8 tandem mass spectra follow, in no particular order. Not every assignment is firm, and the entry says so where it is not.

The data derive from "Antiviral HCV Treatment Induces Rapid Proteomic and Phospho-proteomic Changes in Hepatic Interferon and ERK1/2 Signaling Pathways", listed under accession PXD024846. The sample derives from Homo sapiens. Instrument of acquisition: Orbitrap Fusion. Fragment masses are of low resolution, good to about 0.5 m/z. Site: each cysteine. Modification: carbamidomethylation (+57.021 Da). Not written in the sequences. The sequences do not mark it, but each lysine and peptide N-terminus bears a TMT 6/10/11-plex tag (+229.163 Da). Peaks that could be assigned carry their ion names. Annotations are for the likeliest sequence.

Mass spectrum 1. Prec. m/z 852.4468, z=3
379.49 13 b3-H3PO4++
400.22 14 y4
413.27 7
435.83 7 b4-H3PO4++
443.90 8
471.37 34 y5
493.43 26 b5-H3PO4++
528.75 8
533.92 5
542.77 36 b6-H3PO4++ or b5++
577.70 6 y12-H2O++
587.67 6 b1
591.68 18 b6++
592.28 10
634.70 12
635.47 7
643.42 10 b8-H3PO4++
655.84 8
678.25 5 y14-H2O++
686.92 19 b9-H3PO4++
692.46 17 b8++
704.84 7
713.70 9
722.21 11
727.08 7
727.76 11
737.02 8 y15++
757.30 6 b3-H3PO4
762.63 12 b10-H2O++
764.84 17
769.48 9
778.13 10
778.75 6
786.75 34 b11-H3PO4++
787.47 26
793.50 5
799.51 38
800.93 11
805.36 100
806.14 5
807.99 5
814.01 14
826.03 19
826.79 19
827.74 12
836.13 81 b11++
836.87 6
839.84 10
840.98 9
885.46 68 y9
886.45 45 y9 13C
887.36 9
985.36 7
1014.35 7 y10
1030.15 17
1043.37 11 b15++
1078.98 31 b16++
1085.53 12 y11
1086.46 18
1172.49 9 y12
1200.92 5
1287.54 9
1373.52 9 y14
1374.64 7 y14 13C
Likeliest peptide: KTS[Phospho]LDVSNSAEPGFLAPGAR
Confidence in the match: 80%
Runners-up: KT[Phospho]SLDVSNSAEPGFLAPGAR (prob. 20%)
The fragments leave the site open.

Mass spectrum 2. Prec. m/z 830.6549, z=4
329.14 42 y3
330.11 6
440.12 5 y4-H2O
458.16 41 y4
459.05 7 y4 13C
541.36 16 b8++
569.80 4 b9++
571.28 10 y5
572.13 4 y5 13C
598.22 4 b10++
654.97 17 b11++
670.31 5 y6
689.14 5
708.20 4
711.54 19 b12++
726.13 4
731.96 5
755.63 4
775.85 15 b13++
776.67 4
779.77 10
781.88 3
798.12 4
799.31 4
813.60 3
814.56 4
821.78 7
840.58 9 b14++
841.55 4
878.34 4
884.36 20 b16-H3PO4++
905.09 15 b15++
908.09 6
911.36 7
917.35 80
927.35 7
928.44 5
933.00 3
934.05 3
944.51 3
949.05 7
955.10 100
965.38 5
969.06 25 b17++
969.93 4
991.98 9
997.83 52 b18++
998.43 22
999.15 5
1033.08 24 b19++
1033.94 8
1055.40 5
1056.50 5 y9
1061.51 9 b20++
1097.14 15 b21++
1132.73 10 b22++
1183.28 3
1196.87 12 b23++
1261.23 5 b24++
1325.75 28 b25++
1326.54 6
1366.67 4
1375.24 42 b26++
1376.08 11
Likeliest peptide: RESAAS[Phospho]GLGGLLEEEGAGAGAAQEEVLEPGR
Confidence in the match: 60%
Runners-up: RES[Phospho]AASGLGGLLEEEGAGAGAAQEEVLEPGR (prob. 40%)
The fragments leave the site open.

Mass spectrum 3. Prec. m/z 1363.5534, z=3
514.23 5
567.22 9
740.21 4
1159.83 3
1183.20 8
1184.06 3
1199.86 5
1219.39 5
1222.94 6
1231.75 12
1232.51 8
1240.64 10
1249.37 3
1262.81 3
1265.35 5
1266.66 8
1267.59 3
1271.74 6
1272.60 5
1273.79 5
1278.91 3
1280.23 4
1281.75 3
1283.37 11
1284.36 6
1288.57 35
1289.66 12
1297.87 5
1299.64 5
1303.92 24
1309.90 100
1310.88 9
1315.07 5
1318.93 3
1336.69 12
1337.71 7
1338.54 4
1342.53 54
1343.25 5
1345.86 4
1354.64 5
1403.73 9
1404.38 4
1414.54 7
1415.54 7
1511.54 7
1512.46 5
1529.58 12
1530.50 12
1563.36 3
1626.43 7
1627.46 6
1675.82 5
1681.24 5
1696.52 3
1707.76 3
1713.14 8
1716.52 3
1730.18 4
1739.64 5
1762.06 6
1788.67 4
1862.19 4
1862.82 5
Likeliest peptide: unidentified

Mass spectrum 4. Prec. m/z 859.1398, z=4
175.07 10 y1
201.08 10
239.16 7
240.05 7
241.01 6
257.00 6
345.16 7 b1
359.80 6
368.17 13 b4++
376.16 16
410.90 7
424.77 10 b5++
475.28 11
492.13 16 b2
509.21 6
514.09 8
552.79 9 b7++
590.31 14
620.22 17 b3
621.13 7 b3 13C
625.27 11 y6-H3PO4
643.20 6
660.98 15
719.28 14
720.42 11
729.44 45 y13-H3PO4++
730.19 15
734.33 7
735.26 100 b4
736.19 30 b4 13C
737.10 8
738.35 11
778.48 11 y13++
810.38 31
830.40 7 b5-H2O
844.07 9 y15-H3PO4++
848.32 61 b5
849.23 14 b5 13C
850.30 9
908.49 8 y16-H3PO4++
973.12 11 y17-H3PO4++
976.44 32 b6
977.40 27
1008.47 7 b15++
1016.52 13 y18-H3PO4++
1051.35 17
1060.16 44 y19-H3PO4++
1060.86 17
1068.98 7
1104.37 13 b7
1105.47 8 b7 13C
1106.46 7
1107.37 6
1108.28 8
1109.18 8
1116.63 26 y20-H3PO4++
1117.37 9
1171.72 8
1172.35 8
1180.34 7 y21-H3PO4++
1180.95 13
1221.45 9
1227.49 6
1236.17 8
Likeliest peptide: DFQDIQQLSSEENDHPFHQGEGPGT[Phospho]RR
Confidence in the match: 95%

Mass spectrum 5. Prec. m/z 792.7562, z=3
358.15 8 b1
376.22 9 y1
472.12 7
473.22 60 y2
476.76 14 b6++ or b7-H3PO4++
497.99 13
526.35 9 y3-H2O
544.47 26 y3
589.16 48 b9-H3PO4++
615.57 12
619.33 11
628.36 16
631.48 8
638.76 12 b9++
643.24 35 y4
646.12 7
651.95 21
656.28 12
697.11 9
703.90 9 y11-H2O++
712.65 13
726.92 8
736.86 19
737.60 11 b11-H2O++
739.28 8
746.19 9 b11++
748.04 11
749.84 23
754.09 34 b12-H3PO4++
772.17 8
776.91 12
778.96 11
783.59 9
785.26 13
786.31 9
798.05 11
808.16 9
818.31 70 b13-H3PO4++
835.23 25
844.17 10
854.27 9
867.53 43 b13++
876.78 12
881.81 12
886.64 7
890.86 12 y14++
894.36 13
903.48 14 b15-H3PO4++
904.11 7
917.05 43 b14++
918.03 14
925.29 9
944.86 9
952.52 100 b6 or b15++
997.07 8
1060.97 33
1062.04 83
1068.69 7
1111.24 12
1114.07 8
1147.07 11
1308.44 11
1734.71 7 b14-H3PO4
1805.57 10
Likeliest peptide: QAS[Phospho]LSRPPESELEVAPK
Confidence in the match: 90%
Runners-up: QASLS[Phospho]RPPESELEVAPK (prob. 5%)
The fragments leave the site open.

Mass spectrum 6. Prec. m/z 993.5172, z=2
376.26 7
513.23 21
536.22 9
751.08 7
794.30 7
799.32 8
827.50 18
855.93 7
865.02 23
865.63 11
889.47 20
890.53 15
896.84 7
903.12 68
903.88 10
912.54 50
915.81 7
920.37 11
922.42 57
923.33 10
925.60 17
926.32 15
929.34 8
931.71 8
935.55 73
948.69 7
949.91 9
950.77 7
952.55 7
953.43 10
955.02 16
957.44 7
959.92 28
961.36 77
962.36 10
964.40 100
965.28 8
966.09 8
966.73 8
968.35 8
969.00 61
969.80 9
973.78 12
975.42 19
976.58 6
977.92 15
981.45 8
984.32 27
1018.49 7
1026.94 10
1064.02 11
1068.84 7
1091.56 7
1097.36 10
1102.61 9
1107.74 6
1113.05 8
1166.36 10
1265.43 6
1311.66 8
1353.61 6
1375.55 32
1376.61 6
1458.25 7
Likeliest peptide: not identified

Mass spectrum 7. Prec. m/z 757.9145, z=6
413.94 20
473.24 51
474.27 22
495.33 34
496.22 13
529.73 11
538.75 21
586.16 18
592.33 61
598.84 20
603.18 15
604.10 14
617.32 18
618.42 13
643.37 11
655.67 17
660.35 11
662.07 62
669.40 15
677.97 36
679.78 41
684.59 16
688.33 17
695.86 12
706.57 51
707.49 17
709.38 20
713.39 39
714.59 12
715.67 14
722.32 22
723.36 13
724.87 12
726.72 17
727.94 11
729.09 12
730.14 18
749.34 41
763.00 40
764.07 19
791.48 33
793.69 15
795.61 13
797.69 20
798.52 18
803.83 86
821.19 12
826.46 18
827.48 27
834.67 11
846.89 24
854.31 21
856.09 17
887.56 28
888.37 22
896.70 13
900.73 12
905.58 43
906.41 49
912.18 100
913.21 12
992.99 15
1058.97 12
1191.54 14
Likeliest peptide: none found

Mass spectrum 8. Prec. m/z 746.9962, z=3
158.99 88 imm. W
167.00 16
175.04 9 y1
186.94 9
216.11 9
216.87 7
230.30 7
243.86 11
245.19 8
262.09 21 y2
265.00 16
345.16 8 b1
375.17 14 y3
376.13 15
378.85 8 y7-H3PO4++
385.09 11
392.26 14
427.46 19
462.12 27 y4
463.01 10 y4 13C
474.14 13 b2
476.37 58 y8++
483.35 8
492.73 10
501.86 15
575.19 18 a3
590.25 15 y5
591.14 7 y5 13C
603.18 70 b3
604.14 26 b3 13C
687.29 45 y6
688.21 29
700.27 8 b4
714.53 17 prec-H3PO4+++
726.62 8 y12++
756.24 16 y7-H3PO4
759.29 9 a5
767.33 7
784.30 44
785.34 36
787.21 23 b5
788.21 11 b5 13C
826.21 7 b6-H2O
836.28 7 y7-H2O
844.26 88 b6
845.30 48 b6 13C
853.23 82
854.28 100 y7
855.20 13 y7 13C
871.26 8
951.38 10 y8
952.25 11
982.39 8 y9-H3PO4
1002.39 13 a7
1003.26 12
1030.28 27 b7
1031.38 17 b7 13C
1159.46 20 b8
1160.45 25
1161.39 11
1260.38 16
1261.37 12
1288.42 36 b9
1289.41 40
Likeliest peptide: DEEPSGWEEPS[Phospho]PQSISR
Confidence in the match: 98%